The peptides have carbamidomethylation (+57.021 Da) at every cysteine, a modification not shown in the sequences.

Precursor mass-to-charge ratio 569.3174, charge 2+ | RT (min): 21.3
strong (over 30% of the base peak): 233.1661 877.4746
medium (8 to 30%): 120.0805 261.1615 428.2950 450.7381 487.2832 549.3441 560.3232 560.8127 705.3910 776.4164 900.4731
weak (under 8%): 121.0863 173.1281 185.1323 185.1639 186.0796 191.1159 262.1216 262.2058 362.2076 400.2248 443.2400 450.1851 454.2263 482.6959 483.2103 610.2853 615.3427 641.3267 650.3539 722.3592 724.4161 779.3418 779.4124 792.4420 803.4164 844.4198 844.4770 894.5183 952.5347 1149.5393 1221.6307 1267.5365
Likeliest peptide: FLTANYPALK (prob. 90%)
Modifications: none
Molecular formula: C55H84N12O14
Calculated mass: 1136.6230 Da
Precursor error: -2.4 ppm
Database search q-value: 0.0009
Neutral mass: 1136.620 Da
Ions assigned:
mz,ion
120.0805,imm. F
233.1661,a2
261.1615,b2
362.2076,b3
428.2950,y4
560.3232,parent-H2O^2
560.8127,parent-NH3^2
705.3910,y6
776.4164,y7
877.4746,y8

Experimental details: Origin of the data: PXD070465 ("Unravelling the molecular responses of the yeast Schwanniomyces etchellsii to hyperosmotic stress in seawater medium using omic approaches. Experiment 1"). Schwanniomyces etchellsii was grown in freshwater-based (YPD) or seawater-based (SW-YPD) medium and sampled at different growth stages. Proteomes were compared to find molecular features behind its halotolerance. Experimental condition: organism: Schwanniomyces etchellsii; strain: CECT 11406; material: yeast cells. Digestion: trypsin. MS used: TripleTOF 6600+.